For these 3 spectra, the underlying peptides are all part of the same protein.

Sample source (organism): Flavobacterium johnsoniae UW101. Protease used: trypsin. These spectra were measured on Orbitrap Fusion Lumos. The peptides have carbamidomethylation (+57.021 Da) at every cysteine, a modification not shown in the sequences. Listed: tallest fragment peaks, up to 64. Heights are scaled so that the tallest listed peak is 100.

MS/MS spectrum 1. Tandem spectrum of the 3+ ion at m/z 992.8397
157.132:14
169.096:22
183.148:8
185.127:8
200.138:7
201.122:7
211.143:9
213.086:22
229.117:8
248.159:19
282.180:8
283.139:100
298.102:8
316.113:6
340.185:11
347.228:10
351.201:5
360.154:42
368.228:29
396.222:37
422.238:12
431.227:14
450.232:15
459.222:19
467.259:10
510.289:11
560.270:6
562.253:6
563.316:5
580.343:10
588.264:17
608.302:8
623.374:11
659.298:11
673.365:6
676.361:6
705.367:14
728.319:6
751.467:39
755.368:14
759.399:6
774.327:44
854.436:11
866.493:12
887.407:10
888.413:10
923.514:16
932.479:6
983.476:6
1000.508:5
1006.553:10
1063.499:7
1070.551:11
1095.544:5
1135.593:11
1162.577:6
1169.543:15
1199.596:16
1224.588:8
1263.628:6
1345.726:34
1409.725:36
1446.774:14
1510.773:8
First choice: ALPANLPDFVEADITPLEM(ox)GN(deam)KLYVTK
Estimated confidence: near certain, 99%
Matched peaks:
248.159: y2
347.228: y3
510.289: y4
623.374: y5
751.467: y6
866.493: y7
923.514: y8
1070.551: y9
1199.596: y10
1409.725: y12
705.367: y12++
1510.773: y13
185.127: b2
282.180: b3
467.259: b5
580.343: b6
1006.553: y9-CH4SO
1135.593: y10-CH4SO
1345.726: y12-CH4SO
673.365: y12-CH4SO++
1446.774: y13-CH4SO
450.232: b5-NH3
563.316: b6-NH3
157.132: a2
283.139: int. PAN
298.102: int. EAD-H2O
316.113: int. EAD
340.185: int. PLE
360.154: int. PDF
396.222: int. LPAN
459.222: int. PDFV
588.264: int. PDFVE
608.302: int. PANLPD
659.298: int. PDFVEA

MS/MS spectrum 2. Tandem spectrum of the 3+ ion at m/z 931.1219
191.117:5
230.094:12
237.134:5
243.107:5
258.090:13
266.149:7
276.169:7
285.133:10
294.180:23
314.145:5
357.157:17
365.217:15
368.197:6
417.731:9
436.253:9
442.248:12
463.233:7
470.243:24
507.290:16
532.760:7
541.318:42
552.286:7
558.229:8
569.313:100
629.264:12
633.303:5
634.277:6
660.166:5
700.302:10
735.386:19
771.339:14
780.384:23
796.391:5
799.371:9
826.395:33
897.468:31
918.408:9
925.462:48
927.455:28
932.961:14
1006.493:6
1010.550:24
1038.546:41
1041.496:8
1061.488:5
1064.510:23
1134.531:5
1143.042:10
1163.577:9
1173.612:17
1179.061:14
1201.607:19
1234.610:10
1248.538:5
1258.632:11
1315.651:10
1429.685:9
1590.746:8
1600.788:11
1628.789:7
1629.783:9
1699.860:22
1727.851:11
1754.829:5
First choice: RNAGAVPCVLYGGNQAVHFSADAAAFK
Estimated confidence: near certain, 99%
Matched peaks:
294.180: y2
365.217: y3
436.253: y4
507.290: y5
780.384: y8
927.455: y9
1064.510: y10
532.760: y10++
1163.577: y11
1234.610: y12
1590.746: y16
470.243: b5
569.313: b6
826.395: b8
925.462: b9
463.233: b9++
1038.546: b10
1201.607: b11
1258.632: b12
1315.651: b13
1429.685: b14
1628.789: b16
1727.851: b17
932.961: b18++
1006.493: b19++
1143.042: b22++
276.169: y2-H2O
552.286: b6-NH3
1041.496: b20-NH3++
1134.531: b22-NH3++
442.248: a5
541.318: a6
897.468: a9
1010.550: a10
1173.612: a11
1600.788: a16
1699.860: a17
230.094: int. PC-CO
237.134: int. VH
243.107: int. NQ
258.090: int. PC
285.133: int. HF
314.145: int. NQA
357.157: int. VPC
633.303: int. PCVLY
1629.783: b16 isotope

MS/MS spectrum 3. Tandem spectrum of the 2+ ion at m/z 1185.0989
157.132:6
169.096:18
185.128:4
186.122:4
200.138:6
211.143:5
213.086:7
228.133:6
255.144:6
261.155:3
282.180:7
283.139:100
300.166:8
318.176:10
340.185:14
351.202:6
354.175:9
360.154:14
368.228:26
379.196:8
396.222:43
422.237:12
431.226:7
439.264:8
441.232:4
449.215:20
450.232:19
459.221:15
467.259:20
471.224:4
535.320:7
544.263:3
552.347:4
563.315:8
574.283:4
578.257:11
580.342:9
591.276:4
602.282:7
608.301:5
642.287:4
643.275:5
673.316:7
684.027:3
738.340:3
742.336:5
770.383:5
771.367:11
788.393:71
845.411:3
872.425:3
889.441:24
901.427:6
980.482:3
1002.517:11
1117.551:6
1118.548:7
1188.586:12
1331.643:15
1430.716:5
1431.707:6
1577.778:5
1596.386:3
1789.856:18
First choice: ALPANLPDFVE(me)ADITPLEMGNK
Estimated confidence: very likely, 90%
Matched peaks:
261.155: y2
318.176: y3
449.215: y4
578.257: y5
788.393: y7
889.441: y8
1002.517: y9
1117.551: y10
1188.586: y11
1331.643: y12
1430.716: y13
1577.778: y14
1789.856: y16
185.128: b2
282.180: b3
467.259: b5
580.342: b6
300.166: y3-H2O
770.383: y7-H2O
771.367: y7-NH3
450.232: b5-NH3
563.315: b6-NH3
157.132: a2
439.264: a5
552.347: a6
169.096: int. PA
200.138: int. NL-CO
211.143: int. LP
213.086: int. PD
228.133: int. NL
283.139: int. PAN
340.185: int. PLE
360.154: int. PDF
396.222: int. LPAN
441.232: int. TPLE
459.221: int. PDFV
471.224: int. PLEM
602.282: int. PDFVE(me)
608.301: int. PANLPD
642.287: int. PLEMGN
673.316: int. PDFVE(me)A
1118.548: y10 isotope
1431.707: y13 isotope

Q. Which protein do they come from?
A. Large ribosomal subunit protein bL25 (rplY, A5FKV4).

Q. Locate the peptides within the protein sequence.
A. RNAGAVPCVLYGGNQAVHFSADAAAFK (23-49), ALPANLPDFVEADITPLEMGNK (132-153), ALPANLPDFVEADITPLEMGNKLYVTK (132-158).

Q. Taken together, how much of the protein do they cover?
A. 54 of 203 amino acid residues (27%).